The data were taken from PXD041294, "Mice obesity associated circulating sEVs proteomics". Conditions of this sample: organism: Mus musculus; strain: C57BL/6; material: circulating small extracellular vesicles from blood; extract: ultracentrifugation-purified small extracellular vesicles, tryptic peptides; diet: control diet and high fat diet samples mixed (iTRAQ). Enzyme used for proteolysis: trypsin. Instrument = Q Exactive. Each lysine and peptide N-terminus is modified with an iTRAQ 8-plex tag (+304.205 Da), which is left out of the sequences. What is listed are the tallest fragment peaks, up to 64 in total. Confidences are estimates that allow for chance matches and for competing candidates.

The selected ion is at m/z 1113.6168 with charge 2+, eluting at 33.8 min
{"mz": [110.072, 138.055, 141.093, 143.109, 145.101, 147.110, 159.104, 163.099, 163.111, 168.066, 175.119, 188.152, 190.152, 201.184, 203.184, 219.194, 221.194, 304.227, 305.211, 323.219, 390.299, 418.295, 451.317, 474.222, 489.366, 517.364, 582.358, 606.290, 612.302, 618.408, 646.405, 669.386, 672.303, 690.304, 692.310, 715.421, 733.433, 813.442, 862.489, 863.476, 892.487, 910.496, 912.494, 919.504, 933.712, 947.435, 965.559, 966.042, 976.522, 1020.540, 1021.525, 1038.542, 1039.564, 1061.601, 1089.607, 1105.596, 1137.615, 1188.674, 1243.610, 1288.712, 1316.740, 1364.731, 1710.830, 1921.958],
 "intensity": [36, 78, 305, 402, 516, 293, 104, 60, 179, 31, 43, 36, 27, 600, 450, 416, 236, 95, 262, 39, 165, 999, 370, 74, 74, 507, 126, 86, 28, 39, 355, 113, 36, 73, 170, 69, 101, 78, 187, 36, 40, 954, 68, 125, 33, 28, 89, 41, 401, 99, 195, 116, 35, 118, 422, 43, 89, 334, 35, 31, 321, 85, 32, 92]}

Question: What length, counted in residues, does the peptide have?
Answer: Peptide length = 16 residues.

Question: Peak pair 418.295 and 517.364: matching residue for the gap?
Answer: It works out to 99.069, which fits valine (V) (residue mass 99.068).

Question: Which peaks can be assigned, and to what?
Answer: 418.30 = b1; 910.50 = y6; 517.36 = b2; 1089.61 = b8; 976.52 = b7; 451.32 = y1; 646.41 = b3; 1188.67 = b9; 1316.74 = b10; 305.21 = cleaved tag; 1021.53 = y7-NH3; 862.49 = b5; 390.30 = a1; 582.36 = y2; 919.50 = b6; 669.39 = y3; 733.43 = b4; 1020.54 = y7-H2O; 1137.62 = y8; 813.44 = y5; 489.37 = a2; 715.42 = b4-H2O; 892.49 = y6-H2O; 618.41 = a3

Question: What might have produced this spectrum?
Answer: LVESEGGLVQPGSSMK (99%)

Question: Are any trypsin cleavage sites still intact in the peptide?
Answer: Missed cleavages: none.

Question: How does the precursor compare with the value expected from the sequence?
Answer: +0.2 ppm, based on a calculated m/z of 1113.6166.

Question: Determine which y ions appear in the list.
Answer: y1, y2, y3, y5, y6 and y8.